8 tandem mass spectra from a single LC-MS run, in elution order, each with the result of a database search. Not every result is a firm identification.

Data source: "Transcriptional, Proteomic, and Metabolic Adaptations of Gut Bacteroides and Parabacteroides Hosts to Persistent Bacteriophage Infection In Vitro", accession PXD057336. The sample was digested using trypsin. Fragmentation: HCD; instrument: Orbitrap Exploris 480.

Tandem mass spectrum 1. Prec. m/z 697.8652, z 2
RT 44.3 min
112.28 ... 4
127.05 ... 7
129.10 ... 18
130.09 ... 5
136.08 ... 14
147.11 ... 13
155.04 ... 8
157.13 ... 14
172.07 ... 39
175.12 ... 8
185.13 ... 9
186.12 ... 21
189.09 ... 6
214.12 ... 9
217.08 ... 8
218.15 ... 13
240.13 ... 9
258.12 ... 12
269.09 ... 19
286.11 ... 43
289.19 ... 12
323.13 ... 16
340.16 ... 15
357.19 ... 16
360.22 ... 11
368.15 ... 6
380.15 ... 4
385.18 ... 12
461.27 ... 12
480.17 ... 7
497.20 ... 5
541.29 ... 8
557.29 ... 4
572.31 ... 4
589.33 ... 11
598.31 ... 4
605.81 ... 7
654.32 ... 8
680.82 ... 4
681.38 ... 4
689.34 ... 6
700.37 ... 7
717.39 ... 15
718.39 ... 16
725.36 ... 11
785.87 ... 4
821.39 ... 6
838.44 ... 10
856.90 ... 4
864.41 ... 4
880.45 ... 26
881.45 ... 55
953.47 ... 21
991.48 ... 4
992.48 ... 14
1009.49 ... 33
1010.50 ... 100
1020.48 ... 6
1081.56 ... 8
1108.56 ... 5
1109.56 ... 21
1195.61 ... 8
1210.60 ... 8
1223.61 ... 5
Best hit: AIEKDLATQYSR - uncertain; or AIEKDIATQYSR - uncertain
What each peak is, assuming the first: imm(Y) 136.08, a2 157.13, y1 175.12, b2 185.13, y9^2 541.29, b5 557.29, y10^2 605.81, y5 654.32, y6 725.36, y7 838.44, y8 953.47, y9 1081.56, y10 1210.60

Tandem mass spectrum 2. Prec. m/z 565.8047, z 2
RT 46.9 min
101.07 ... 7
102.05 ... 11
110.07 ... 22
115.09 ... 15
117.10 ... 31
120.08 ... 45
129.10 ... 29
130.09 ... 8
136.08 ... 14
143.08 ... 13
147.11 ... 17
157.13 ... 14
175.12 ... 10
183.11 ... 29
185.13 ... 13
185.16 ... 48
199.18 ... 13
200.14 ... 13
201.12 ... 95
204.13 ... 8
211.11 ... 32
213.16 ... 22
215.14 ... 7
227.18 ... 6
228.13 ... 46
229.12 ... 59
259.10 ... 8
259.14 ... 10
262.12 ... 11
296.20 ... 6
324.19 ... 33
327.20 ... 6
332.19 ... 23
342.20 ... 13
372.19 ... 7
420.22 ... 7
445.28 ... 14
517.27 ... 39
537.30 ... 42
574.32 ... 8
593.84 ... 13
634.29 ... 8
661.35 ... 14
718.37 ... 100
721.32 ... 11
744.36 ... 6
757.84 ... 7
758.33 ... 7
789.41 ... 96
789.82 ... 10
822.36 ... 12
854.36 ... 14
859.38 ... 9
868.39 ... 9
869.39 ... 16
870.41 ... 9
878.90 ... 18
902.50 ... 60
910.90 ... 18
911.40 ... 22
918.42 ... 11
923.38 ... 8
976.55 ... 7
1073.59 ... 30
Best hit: EVLAGSEIGQK - secure
Order not fixed by the main ion series: E1-V2, G9-Q10
What each peak is: imm(Q) 101.07, a1 102.05, y1-H2O 129.10, y1-NH3 130.09, y1 147.11, int(LA-CO) 157.13, int(LA) 185.13, int(VL-CO) 185.16, a2 201.12, b2-H2O 211.11, int(VL) 213.16, b2 229.12, b3-H2O 324.19, y3 332.19, b3 342.20, y4 445.28, y5 574.32, y6 661.35, y7 718.37, y8 789.41, y9 902.50
Apparently also in the isolation window: VQVILEC(cam)TEHKDSGM(ox)PGTSR, 4+, precursor 565.77. Ions: y1 175.12, b2 228.13, b3 327.20, y4 420.22, y5 517.27, y9 923.38

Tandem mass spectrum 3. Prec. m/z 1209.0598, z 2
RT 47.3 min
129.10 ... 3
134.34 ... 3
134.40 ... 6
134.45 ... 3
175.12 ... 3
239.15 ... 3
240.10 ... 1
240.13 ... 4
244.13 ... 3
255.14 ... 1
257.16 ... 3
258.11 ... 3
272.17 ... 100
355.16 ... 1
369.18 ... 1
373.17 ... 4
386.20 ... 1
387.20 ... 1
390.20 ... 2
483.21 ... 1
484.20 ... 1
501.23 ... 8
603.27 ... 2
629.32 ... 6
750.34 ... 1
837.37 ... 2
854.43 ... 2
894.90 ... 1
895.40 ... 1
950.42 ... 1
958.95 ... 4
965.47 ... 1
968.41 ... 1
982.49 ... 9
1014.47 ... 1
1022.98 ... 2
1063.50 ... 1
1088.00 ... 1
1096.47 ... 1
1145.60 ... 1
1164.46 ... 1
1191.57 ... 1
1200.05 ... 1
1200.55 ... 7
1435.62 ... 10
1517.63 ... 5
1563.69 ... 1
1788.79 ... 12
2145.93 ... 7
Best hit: SGVEQKPQQPQNQMSFSEDPR - secure
Order not fixed by the main ion series: S1-V3, P7-Q8, P10-N12, S17-E18
What each peak is: y1 175.12, int(EQ-H2O) 240.10, b3 244.13, y2-NH3 255.14, int(QK) 257.16, int(EQ) 258.11, y2 272.17, b4-H2O 355.16, b4 373.17, int(EQK) 386.20, y3 387.20, b5-H2O 483.21, b5-NH3 484.20, b5 501.23, y5 603.27, b6 629.32, y6 750.34, y7 837.37, b8 854.43, y15^2 894.90, y15^2 13C 895.40, y16^2 958.95, b9-NH3 965.47, y8 968.41, b9 982.49, y17-NH3^2 1014.47, y17^2 1022.98, y9 1096.47, prec-H2O^2 1200.05, prec-NH3^2 1200.55, y12 1435.62, y13 1563.69, y15 1788.79, b19 2145.93

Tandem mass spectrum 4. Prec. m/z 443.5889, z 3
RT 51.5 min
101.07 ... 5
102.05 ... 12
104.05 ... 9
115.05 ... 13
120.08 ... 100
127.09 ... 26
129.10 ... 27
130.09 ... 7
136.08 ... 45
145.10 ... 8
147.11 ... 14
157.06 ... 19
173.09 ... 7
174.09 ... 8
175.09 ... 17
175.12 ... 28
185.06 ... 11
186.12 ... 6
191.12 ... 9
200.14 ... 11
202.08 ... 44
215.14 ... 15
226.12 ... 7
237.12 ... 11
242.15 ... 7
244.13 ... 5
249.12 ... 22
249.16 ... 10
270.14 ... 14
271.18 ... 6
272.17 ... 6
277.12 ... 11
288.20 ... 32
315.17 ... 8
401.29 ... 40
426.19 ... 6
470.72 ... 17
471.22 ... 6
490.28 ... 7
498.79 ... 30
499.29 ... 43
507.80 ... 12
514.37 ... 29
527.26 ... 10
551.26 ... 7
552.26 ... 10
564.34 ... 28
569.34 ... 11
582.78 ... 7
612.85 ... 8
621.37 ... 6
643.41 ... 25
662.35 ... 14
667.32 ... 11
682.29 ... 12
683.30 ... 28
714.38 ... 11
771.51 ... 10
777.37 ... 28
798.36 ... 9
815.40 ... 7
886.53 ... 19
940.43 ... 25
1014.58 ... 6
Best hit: SNIQDKELILR - secure
Order not fixed by the main ion series: none
What each peak is: imm(Q) 101.07, imm(E) 102.05, a2 174.09, y1 175.12, b2-NH3 185.06, b2 202.08, y2-NH3 271.18, y2 288.20, b3 315.17, y3 401.29, int(NIQD) 471.22, y8-H2O^2 498.79, y8-NH3^2 499.29, y8^2 507.80, y4 514.37, y9^2 564.34, y10-NH3^2 612.85, y10^2 621.37, y5 643.41, y6 771.51, b7-NH3 798.36, y7 886.53, y8 1014.58

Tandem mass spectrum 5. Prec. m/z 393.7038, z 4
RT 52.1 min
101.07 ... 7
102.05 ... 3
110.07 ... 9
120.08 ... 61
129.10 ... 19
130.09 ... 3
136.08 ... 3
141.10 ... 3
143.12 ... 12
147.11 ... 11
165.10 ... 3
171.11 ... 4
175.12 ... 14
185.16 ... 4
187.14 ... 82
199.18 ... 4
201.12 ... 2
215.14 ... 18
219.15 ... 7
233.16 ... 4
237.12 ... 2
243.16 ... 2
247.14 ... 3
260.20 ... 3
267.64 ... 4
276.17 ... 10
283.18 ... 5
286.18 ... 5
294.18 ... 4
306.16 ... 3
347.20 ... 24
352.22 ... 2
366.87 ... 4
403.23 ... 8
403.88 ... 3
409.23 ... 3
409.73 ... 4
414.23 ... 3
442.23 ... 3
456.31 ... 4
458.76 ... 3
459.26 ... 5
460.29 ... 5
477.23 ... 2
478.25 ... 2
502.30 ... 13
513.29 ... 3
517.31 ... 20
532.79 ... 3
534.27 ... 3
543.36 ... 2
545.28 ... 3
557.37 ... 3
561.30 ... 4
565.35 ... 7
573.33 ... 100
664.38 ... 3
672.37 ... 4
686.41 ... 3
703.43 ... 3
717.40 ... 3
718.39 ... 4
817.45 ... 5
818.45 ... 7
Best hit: KM(ox)HDQVMETLPVK - probable
Order not fixed by the main ion series: K1-Q5, L10-V12
What each peak is: imm(Q) 101.07, imm(E) 102.05, imm(H) 110.07, y1-H2O 129.10, y1-NH3 130.09, y1 147.11, y7^2 409.23, y4 456.31, y8^2 458.76, y5 557.37, y6 686.41, y7 817.45

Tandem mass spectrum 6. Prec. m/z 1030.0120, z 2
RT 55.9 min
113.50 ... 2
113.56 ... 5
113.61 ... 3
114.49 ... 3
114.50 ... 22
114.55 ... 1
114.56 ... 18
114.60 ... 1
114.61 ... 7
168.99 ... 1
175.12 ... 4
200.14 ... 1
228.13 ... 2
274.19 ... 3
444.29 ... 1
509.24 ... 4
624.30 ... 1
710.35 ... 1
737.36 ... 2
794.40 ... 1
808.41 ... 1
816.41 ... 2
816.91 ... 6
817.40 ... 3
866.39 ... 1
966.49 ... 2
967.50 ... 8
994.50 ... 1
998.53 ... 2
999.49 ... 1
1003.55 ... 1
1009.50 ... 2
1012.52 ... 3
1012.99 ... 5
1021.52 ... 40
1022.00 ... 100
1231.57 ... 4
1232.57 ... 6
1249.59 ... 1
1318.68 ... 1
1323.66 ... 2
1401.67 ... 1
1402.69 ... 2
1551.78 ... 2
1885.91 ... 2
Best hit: QVAENVGIPREEVENYGR - probable
Order not fixed by the main ion series: Q1-V2, A3-E4, N5-E11, V13-E14, N15-G17
What each peak is: y1 175.12, a2 200.14, b2 228.13, y4 509.24, b6-NH3 624.30, y6 737.36, b8-NH3 794.40, y14^2 816.41, y7 866.39, y10-NH3 1231.57, y12-NH3 1401.67

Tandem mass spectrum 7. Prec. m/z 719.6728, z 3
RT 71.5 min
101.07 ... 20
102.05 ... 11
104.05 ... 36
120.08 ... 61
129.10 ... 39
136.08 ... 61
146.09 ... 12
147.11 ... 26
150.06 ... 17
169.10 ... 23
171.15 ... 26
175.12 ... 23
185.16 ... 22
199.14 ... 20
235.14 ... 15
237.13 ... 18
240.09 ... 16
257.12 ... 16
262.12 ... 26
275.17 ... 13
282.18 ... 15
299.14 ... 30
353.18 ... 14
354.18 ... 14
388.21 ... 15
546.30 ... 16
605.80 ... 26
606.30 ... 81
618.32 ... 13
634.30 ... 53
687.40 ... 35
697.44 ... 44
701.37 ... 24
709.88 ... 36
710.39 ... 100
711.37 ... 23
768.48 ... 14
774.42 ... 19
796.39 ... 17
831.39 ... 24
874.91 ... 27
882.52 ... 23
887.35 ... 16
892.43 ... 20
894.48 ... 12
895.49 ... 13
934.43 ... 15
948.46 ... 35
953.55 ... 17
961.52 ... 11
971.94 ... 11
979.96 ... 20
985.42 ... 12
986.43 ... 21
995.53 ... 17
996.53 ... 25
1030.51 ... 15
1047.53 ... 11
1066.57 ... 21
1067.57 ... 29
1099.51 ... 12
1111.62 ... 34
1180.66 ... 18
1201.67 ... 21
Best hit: FNFSGGDQEKLC(cam)GVLSGGER - probable
Order not fixed by the main ion series: F1-N2, G5-K10, G13-V14, L15-E19
What each peak is: imm(Q) 101.07, imm(E) 102.05, imm(F) 120.08, y1 175.12, b2 262.12, y6 618.32, y8 774.42, y16^2 831.39, y17^2 874.91, y9 934.43, y18^2 948.46, y10-NH3 1030.51, y10 1047.53

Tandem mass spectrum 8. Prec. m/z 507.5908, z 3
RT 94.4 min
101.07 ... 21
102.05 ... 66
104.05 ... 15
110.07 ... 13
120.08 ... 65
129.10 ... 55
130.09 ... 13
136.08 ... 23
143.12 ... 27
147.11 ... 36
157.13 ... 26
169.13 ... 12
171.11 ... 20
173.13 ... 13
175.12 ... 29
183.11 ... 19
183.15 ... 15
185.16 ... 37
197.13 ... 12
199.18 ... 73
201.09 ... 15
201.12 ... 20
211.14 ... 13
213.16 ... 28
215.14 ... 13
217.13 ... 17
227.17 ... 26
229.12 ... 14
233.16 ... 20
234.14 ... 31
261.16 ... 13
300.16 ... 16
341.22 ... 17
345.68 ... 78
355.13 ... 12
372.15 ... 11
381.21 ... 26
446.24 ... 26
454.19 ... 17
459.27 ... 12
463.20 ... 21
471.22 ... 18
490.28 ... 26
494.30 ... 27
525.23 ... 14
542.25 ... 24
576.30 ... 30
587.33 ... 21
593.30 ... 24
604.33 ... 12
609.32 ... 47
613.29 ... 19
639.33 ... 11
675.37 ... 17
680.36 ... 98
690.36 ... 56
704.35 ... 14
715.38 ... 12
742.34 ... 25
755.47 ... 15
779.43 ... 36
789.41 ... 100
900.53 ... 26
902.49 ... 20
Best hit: QNEVAAEVADLFSK - secure
Order not fixed by the main ion series: Q1-E3
What each peak is: a1 101.07, imm(E) 102.05, imm(F) 120.08, y1-H2O 129.10, y1-NH3 130.09, y1 147.11, y2 234.14, int(EVA) 300.16, b3-NH3 355.13, b3 372.15, y3 381.21, b4-NH3 454.19, b4 471.22, y4 494.30, b5-NH3 525.23, b5 542.25, y5 609.32, b6 613.29, y6 680.36, b7 742.34, y7 779.43
Apparently also in the isolation window: IINVLGSDGK, 2+, precursor 508.29. Ions: b2 227.17, b3 341.22, y6 576.30, y7 675.37, y8 789.41, y9 902.49